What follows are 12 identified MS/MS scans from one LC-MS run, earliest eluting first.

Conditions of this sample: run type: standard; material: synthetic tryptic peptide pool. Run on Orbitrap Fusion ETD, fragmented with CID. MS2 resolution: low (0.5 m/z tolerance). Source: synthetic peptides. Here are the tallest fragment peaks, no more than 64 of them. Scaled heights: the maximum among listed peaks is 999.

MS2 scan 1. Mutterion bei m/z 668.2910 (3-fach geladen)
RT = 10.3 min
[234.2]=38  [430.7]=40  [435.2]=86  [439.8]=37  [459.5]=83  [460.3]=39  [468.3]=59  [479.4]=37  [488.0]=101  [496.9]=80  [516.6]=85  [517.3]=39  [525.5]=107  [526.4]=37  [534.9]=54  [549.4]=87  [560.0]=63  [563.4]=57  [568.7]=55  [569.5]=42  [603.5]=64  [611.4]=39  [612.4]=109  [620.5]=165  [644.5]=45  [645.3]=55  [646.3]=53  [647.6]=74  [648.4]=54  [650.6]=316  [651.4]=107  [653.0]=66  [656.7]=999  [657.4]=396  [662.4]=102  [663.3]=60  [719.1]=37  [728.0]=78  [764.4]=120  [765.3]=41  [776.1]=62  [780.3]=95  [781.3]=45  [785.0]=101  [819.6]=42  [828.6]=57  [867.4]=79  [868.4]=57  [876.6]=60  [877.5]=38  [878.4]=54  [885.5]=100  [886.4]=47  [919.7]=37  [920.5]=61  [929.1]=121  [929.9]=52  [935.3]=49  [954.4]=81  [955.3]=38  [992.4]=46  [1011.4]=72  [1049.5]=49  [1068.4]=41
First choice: KMSGGSTMSSGGGNTNNSNSK
Reliability: firm, 99%
Measured neutral mass: 2001.851 Da
Fragment assignments: y2 +SK at 234.2, y4 +SN at 435.2, y5 +N at 549.4, y7 +TN at 764.4, y8 +N at 878.4, y9 +G at 935.3, y10 +G at 992.4, y10++ at 496.9, y11 +G at 1049.5, y11++ at 525.5, y12++ +S at 568.7, y13++ +S at 612.4, b8 at 780.3, b9 +S at 867.4, b10 +S at 954.4, b11 +G at 1011.4, b12 +G at 1068.4, b12++ at 534.9, b13++ +G at 563.4, b14++ +N at 620.5, b16++ +TN at 728.0, b17++ +N at 785.0, b19++ +SN at 885.5, y6-H2O at 645.3, b20++ or y20-H2O++ at 929.1, y7 isotope at 765.3, b8 isotope at 781.3, b10 isotope at 955.3

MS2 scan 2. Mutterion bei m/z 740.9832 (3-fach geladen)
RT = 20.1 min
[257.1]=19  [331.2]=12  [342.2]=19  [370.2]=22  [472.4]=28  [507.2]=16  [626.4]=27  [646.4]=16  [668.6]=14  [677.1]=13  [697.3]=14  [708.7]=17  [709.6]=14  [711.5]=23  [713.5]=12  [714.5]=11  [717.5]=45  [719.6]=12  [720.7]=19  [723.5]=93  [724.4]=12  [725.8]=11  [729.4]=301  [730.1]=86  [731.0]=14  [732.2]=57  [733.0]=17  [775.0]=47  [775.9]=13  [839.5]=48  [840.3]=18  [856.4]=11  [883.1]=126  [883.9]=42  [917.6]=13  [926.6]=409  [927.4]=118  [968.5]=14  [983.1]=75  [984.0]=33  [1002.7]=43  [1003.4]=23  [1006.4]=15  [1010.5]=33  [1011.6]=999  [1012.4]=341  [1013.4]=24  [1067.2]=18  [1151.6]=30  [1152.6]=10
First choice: AQGLSSEASVESNEDSDHAC(+57.02)K
Reliability: good, 90%
Measured neutral mass: 2219.928 Da
Fragment assignments: y14++ at 775.0, y15++ +E at 839.5, y16++ +S at 883.1, y17++ +S at 926.6, y18++ +L at 983.1, y19++ +G at 1011.6, b4 at 370.2, y19-H2O++ at 1002.7

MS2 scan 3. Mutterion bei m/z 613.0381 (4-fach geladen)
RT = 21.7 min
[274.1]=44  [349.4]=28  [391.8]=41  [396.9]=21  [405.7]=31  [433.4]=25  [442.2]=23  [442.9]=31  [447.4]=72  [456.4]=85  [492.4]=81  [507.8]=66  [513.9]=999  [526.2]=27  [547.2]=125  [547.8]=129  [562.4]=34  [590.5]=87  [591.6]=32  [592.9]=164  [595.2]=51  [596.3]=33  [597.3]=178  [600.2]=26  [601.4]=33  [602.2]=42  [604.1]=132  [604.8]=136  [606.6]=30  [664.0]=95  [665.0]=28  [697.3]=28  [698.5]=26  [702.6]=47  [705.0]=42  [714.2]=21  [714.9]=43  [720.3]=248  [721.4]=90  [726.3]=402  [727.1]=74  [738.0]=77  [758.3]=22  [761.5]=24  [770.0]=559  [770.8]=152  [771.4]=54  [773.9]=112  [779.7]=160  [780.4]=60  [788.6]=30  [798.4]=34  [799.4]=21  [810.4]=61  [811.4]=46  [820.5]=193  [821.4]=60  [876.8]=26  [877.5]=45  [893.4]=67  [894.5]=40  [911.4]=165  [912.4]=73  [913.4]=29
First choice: LC(+57.02)ANHTITPDM(+15.99)SLQNM(+15.99)KGTER
Reliability: firm, 99%
Measured neutral mass: 2448.123 Da
Fragment assignments: y11++ at 664.0, y13++ +PD at 770.0, y13+++ at 513.9, y14++ +T at 820.5, y19+++ at 726.3, y20+++ +C(+57.02) at 779.7, b2 +LC(+57.02) at 274.1, b6 at 697.3, b7 +I at 810.4, b8 +T at 911.4, b8++ at 456.4, y10++ or y5 at 590.5, y6-NH3 or y19-H2O+++ at 720.3, b8 isotope at 912.4

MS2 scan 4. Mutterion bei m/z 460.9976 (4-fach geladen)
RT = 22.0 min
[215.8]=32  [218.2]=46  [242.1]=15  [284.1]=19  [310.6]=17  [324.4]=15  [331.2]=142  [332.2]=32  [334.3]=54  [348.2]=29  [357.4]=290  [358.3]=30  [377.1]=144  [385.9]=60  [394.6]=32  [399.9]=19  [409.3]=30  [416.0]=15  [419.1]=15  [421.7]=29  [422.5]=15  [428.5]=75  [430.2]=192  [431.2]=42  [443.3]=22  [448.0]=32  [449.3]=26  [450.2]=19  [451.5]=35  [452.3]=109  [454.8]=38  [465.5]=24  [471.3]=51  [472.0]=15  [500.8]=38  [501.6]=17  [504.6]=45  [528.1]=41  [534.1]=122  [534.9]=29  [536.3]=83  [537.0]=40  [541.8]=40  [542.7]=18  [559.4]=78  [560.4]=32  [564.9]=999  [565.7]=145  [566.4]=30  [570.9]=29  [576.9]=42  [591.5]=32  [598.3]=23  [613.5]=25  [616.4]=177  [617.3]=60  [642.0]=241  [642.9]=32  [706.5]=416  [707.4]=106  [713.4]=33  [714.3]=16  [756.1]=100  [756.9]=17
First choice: LQAHEAAHAAAGPGEVLAK
Reliability: firm, 99%
Measured neutral mass: 1839.961 Da
Fragment assignments: y2 +AK at 218.2, y3 +L at 331.2, y5 +EV at 559.4, y6 +G at 616.4, y7 +P at 713.4, y7++ at 357.4, y17+++ at 534.1, b10++ at 500.8, b11++ +A at 536.3, b12++ +G at 564.9, b12+++ at 377.1, b14++ +PG at 642.0, b15++ +E at 706.5, y6-H2O at 598.3, y4 or b8++ at 430.2, b16++ or y16-H2O++ at 756.1, y5 isotope at 560.4, y6 isotope at 617.3, y7 isotope at 714.3

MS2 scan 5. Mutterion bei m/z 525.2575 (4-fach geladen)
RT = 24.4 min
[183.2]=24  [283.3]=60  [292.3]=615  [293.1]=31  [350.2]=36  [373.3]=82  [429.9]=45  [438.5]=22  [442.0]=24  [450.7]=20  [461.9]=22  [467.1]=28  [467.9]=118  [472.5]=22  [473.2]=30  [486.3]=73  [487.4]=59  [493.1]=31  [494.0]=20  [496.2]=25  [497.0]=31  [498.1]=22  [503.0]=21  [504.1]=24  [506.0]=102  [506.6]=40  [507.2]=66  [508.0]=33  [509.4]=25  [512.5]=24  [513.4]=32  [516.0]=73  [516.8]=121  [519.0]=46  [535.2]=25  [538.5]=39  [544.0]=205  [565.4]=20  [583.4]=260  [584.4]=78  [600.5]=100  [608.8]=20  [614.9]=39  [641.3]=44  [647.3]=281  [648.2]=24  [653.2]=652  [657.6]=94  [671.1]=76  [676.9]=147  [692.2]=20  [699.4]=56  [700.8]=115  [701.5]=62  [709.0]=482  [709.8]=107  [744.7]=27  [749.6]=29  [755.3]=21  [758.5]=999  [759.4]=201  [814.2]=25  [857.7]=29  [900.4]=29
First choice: SSDKDGDSVHTASEVPLTPR
Reliability: good, 90%
Measured neutral mass: 2097.001 Da
Fragment assignments: y3 +TPR at 373.3, y4 +L at 486.3, y5 +P at 583.4, y5++ at 292.3, b14++ at 709.0, b15++ +V at 758.5, y15-H2O+++ at 516.8, b10-H2O++ or b15+++ at 506.0, y5 isotope at 584.4

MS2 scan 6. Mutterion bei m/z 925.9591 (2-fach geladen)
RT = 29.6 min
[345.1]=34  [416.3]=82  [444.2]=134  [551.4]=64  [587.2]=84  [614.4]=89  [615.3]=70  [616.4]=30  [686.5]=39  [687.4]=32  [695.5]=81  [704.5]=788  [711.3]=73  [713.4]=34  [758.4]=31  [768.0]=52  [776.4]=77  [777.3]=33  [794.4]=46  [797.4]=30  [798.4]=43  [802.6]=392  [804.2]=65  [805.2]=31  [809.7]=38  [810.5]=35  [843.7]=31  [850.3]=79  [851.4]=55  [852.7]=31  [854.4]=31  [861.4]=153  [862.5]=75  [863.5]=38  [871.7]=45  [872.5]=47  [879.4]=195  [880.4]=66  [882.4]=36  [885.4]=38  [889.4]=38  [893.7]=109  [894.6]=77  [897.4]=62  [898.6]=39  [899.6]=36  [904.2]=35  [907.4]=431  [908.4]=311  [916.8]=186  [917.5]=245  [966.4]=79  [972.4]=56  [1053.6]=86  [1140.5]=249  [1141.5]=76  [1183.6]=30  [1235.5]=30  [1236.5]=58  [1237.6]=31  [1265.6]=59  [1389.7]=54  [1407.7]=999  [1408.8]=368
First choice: C(+57.02)SPVPGLSSSPSGSPLHGK
Reliability: firm, 99%
Measured neutral mass: 1849.904 Da
Fragment assignments: y5 at 551.4, y7 +GS at 695.5, y9 +PS at 879.4, y10 +S at 966.4, y11 +S at 1053.6, y12 +S at 1140.5, y15 +PGL at 1407.7, y15++ at 704.5, y17++ +PV at 802.6, b3 +C(+57.02)SP at 345.1, b4 +V at 444.2, b7 +PGL at 711.3, b8 +S at 798.4, b9 +S at 885.4, b10 +S at 972.4, y9-H2O at 861.4, y13-NH3 at 1236.5, y15-H2O at 1389.7, a4 at 416.3, p-H2O++ at 916.8, y9 isotope at 880.4, y12 isotope at 1141.5, y13-NH3 isotope at 1237.6, y15 isotope at 1408.8

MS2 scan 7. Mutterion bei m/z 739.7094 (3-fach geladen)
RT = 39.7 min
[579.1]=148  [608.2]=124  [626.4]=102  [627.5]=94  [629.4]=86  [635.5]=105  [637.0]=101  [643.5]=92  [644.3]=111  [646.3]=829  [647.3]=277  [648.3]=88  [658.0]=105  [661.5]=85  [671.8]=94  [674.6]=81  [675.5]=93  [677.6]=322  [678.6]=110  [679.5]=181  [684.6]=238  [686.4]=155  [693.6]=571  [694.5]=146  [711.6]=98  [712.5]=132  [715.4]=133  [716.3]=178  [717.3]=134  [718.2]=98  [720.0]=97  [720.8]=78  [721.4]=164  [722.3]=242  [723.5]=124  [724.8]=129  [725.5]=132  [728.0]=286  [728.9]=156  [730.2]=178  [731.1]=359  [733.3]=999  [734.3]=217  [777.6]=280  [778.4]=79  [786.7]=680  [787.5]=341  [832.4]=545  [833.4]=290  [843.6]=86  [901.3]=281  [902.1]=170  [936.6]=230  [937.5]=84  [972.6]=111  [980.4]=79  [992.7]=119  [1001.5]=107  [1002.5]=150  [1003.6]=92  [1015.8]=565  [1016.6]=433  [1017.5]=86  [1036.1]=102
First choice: AKAGSSEWLAVDGLVSPSNNSK
Reliability: good, 90%
Measured neutral mass: 2216.106 Da
Fragment assignments: y6 at 646.3, y7 +S at 733.3, y8 +V at 832.4, y10 +GL at 1002.5, y13++ +AVD at 644.3, b10 at 1001.5, b13++ +VDG at 637.0, b14++ +L at 693.6, b16++ +VS at 786.7, b20++ at 992.7, b21++ +S at 1036.1, y6 isotope at 647.3, y7 isotope at 734.3, y8 isotope at 833.4, y10 isotope at 1003.6

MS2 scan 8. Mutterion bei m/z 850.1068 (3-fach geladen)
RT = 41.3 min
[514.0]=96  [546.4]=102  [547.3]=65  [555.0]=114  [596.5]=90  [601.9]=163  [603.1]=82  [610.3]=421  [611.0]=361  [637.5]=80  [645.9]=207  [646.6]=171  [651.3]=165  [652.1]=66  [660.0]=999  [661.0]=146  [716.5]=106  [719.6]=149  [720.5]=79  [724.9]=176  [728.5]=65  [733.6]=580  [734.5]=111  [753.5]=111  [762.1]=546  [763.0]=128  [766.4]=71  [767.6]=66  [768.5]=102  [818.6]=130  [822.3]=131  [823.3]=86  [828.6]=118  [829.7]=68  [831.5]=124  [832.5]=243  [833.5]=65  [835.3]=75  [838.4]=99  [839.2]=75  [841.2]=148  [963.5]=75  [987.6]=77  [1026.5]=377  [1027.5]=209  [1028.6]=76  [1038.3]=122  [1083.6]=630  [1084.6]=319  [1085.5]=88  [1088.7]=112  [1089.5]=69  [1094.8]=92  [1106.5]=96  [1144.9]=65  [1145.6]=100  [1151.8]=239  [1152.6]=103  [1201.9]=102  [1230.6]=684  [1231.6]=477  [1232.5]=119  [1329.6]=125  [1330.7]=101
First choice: FVNLTHHNQQVFGPYYTEILK
Reliability: firm, 99%
Measured neutral mass: 2547.299 Da
Fragment assignments: y6 at 766.4, y8 +PY at 1026.5, y8++ at 514.0, y9 +G at 1083.6, y10 +F at 1230.6, y11 +V at 1329.6, y16++ at 987.6, y17++ +T at 1038.3, y18++ +L at 1094.8, y19++ +N at 1151.8, b8 at 963.5, b9++ +Q at 546.4, b10++ +Q at 610.3, b11++ +V at 660.0, b12++ +F at 733.6, b13++ +G at 762.1, b18++ at 1088.7, b19++ +I at 1144.9, y8 isotope at 1027.5, y9 isotope at 1084.6, y10 isotope at 1231.6, y11 isotope at 1330.7

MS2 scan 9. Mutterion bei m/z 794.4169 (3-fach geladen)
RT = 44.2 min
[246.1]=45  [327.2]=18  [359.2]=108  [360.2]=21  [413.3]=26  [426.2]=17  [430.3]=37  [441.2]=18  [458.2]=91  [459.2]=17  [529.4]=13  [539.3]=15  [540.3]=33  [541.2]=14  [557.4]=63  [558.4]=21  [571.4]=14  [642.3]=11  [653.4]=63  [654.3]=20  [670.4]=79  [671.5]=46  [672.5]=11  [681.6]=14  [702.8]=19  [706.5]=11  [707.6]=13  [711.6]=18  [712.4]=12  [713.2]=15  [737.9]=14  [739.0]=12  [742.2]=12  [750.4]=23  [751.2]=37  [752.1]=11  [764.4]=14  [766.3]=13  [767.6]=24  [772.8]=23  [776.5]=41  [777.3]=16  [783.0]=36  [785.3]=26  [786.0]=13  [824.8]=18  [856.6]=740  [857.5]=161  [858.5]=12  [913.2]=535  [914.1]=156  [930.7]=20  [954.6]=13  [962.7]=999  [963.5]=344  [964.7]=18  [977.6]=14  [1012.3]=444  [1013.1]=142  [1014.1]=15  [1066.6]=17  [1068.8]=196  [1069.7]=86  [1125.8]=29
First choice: MNLVVIPDSLQTTAM(+15.99)PQTLHR
Reliability: firm, 99%
Measured neutral mass: 2380.229 Da
Fragment assignments: y15++ at 856.6, y16++ +I at 913.2, y17++ +V at 962.7, y18++ +V at 1012.3, y19++ +L at 1068.8, y20++ +N at 1125.8, b2 +MN at 246.1, b3 +L at 359.2, b4 +V at 458.2, b5 +V at 557.4, b6 +I at 670.4, b7 +P at 767.6, b5-NH3 at 540.3, b6-NH3 at 653.4, a4 at 430.3, b3 isotope at 360.2, b4 isotope at 459.2, b5-NH3 isotope at 541.2, b5 isotope at 558.4

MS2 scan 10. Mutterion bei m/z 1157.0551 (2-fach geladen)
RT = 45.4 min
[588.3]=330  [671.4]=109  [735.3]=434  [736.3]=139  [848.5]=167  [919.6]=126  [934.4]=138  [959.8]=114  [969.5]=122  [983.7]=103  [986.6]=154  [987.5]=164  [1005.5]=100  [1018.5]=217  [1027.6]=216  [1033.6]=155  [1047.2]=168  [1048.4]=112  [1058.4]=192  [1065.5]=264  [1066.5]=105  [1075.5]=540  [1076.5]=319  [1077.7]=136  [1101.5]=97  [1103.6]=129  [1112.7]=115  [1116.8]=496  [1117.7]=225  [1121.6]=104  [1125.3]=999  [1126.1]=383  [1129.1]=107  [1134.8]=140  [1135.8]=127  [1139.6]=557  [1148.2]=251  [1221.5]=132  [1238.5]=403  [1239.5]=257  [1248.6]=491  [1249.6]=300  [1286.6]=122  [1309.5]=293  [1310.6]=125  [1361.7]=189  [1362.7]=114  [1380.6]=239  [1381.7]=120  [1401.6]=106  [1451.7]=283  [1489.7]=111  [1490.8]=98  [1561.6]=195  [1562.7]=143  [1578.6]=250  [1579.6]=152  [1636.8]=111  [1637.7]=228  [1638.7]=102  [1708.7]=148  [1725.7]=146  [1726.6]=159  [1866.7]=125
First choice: SPYVDDM(+15.99)GAIGDEVITLNM(+15.99)IK
Reliability: good, 90%
Measured neutral mass: 2312.096 Da
Fragment assignments: y6 at 735.3, y7 +I at 848.5, y11 at 1248.6, y12 +I at 1361.7, y14 +GA at 1489.7, y15 +M(+15.99) at 1636.8, y17 +DD at 1866.7, y18++ +V at 983.7, b10 at 1065.5, b15 at 1578.6, b9-H2O at 934.4, p-H2O++ at 1148.2, y6 isotope at 736.3, b10 isotope at 1066.5, y11 isotope at 1249.6, y12 isotope at 1362.7, y14 isotope at 1490.8, b15 isotope at 1579.6

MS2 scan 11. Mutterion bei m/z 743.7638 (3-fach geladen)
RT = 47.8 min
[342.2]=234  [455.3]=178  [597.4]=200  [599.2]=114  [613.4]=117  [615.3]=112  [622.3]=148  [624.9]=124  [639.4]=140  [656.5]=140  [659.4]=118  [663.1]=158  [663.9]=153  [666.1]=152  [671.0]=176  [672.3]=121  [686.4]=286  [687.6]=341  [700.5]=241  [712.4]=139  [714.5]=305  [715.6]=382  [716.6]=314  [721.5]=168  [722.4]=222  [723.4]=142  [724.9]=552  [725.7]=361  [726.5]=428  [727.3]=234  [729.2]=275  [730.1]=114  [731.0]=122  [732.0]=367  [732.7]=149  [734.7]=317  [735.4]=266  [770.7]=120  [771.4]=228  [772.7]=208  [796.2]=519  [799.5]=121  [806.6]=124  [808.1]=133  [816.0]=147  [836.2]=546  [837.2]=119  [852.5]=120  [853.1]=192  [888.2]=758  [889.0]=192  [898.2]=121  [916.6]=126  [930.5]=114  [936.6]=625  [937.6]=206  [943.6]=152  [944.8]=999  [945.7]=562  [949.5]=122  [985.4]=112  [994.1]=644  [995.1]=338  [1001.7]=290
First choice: NNLLALPRPSALGILSNSGPPK
Reliability: good, 90%
Measured neutral mass: 2228.270 Da
Fragment assignments: y6 at 599.2, y7 +S at 686.4, y8 +L at 799.5, y16++ at 796.2, y17++ +L at 852.5, y18++ +A at 888.2, y19++ +L at 944.8, b3 +NNL at 342.2, b4 +L at 455.3, b6 +AL at 639.4, b13++ at 659.4, b15++ +IL at 772.7, b16++ +S at 816.0, b18++ +NS at 916.6

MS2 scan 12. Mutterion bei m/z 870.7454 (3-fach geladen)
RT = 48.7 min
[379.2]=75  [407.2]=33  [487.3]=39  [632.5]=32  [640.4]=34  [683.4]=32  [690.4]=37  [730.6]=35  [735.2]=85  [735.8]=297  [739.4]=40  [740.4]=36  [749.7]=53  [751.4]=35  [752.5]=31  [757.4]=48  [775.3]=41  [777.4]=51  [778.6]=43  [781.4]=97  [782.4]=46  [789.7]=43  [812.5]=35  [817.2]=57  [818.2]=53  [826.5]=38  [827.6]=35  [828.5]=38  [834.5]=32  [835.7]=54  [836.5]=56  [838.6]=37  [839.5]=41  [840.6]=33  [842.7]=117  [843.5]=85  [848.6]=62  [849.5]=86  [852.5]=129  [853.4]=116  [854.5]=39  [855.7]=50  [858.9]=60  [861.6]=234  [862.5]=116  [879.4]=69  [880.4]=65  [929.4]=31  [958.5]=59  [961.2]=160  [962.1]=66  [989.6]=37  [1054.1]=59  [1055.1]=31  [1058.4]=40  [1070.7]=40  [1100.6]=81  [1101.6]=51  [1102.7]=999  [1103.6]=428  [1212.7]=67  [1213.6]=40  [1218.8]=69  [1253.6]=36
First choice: VSGYPWWPC(+57.02)M(+15.99)VSADPLLHSYTK
Reliability: good, 90%
Measured neutral mass: 2609.214 Da
Fragment assignments: y7 at 861.6, y8 +P at 958.5, y13++ at 739.4, y16++ +WPC(+57.02) at 961.2, y17++ +W at 1054.1, y18++ +P at 1102.7, y20++ +GY at 1212.7, b4 at 407.2, b19++ at 1100.6, y7 isotope at 862.5